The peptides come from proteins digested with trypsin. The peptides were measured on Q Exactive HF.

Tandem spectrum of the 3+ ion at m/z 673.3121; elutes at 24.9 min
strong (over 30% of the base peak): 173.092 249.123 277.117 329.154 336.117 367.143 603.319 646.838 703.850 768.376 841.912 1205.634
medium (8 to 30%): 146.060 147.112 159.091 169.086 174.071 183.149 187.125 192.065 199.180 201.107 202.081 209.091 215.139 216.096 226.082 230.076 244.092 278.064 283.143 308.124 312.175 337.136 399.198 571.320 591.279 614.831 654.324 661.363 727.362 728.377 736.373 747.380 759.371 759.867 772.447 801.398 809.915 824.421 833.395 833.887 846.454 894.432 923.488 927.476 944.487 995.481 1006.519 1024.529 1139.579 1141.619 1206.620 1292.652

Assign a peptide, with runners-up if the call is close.
* DGYFENSPLTFRPAM[+15.9949]EK (confidence 90%)

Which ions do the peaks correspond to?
[(147.112, "y1"), (308.124, "a3"), (336.117, "b3"), (571.320, "y10-CH4SO 2+"), (591.279, "y5"), (603.319, "y10 2+"), (614.831, "y11-CH4SO 2+"), (646.838, "y11 2+"), (703.850, "y12 2+"), (736.373, "y13-CH4SO 2+"), (747.380, "y6"), (759.371, "y13-H2O 2+"), (759.867, "y13-NH3 2+"), (768.376, "y13 2+"), (809.915, "y14-CH4SO 2+"), (833.395, "y14-NH3 2+"), (841.912, "y14 2+"), (1205.634, "y10"), (1292.652, "y11")]

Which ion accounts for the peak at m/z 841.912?
The peak at m/z 841.912 belongs to y14 2+, i.e. the last 14 residues (FENSPLTFRPAMEK), charge 2+.

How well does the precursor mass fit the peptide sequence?
Calc. m/z 673.3157, error -5.3 ppm.

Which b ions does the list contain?
b3.

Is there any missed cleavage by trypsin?
The peptide contains none.